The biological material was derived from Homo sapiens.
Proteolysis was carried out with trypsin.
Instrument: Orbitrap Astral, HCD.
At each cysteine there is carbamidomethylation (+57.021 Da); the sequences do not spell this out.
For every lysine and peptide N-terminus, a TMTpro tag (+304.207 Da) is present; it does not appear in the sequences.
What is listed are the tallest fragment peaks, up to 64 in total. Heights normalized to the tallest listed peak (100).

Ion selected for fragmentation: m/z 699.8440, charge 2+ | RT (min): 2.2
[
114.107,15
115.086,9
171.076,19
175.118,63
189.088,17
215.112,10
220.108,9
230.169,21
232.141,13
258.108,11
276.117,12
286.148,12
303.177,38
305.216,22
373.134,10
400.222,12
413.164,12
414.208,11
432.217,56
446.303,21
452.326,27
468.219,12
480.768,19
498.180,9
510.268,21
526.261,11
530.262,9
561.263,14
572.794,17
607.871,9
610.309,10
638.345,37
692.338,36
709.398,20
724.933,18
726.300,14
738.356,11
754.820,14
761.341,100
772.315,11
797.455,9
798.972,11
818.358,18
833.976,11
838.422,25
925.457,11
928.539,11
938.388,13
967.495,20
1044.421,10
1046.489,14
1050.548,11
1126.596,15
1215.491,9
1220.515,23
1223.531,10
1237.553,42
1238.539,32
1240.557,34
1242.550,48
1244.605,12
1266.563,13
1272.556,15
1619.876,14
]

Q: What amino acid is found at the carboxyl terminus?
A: R (arginine).

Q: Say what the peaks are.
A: {"y1 +R": 175.118, "y2 +Q": 303.177, "y3 +E": 432.217, "y4 +E": 561.263, "y6 +AE": 761.341, "b3 +FAD": 638.345, "b5 +AE": 838.422, "y2-17": 286.148, "y3-18": 414.208, "int(ADA)": 258.108, "intact tag": 305.216}

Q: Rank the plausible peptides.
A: {"FADAEEEQR": 0.99}

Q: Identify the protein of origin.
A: Vesicle-fusing ATPase (NSF, P46459), residues 306 to 314.

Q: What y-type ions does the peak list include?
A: y1, y2, y3, y4 and y6.